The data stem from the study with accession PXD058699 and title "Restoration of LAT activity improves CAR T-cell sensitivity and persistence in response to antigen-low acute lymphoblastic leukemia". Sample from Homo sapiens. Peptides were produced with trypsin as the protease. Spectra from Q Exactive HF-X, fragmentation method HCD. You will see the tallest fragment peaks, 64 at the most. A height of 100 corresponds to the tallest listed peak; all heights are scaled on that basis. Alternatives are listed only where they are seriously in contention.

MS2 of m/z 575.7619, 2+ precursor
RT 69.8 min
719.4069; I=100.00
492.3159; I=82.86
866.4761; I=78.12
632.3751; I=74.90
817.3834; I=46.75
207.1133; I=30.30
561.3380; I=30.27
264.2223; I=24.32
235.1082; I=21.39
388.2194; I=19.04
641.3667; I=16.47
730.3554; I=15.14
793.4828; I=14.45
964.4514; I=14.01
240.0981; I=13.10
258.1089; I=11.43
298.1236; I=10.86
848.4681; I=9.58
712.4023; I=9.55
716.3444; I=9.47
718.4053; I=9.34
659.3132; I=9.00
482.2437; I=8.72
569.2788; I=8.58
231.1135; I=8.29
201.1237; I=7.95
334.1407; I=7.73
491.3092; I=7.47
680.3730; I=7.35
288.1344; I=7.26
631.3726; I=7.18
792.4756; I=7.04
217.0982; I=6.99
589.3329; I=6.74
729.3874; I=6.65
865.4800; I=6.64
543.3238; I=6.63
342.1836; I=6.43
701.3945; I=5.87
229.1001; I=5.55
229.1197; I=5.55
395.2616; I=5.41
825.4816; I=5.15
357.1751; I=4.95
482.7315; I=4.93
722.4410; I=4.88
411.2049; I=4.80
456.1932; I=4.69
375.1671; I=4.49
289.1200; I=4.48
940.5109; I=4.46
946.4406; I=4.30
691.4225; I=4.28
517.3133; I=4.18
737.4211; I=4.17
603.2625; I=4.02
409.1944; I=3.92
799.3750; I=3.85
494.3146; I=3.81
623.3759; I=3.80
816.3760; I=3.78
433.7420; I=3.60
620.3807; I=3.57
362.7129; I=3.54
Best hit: GEFSAS[Phospho]PMLK[Label:2H(4)]
Probability: 0.99
Alternative assignments: nothing close
Modified residues: phosphorylation on S6 and a SILAC label on K10 | Elemental formula: C47H72[2H]4N11O18PS | Calculated mass: 1149.5079 Da | Intensity explained: 66% | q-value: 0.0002 | From protein: Serine/arginine repetitive matrix protein 2 (SRRM2, Q9UQ35) | Protein positions: 1119-1128 | Protein's organism: Homo sapiens | Neutral mass: 1149.509 Da | Residues whose order the peaks leave open: G1-E2, L9-K10
Fragment assignments:
| m/z | ion |
|---|---|
| 719.4069 | y7-H3PO4 |
| 492.3159 | y4 |
| 866.4761 | y8-H3PO4 |
| 632.3751 | y6-H3PO4 |
| 817.3834 | y7 |
| 207.1133 | internal-FS-CO |
| 561.3380 | y5-H3PO4 |
| 264.2223 | y2 |
| 235.1082 | internal-FS |
| 730.3554 | y6 |
| 964.4514 | y8 |
| 659.3132 | y5 |
| 334.1407 | b3 |
| 217.0982 | internal-FS-H2O |
| 342.1836 | internal-PML |
| 229.1001 | internal-PM |
| 395.2616 | y3 |
| 482.7315 | y8++ |
| 946.4406 | y8-H2O |
| 409.1944 | y7++ |
| 799.3750 | y7-H2O |
| 433.7420 | y8-H3PO4++ |